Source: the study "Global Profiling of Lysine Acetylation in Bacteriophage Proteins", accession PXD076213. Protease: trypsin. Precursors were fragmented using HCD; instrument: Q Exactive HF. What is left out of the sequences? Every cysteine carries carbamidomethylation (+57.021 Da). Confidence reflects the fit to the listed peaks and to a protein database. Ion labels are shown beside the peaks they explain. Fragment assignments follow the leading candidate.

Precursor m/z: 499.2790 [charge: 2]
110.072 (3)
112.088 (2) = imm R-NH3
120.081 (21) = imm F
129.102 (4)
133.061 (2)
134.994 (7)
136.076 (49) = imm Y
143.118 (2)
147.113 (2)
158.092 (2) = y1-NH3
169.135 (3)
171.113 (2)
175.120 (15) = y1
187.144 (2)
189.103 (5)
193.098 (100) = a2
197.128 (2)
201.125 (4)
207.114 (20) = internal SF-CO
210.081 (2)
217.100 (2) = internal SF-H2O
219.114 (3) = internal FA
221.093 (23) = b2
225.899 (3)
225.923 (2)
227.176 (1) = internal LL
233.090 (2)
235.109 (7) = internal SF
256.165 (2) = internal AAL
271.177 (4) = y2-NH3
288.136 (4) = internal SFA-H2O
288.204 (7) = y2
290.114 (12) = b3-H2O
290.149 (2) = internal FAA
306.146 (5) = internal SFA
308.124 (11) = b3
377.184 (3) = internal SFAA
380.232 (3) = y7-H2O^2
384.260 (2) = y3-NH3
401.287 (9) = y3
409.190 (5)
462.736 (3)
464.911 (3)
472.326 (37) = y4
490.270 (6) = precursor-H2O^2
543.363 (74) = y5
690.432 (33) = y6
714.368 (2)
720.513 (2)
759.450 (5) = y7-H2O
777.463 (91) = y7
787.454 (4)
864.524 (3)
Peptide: GYSFAALLR (99%)
Mods: none | Chemical formula: C47H72N12O12 | Theoretical neutral mass: 996.5393 Da | Precursor mass error: +4.2 ppm | Matched intensity: 89% | Bond coverage: 7 of 8 | Stretches of unproven order: G1-Y2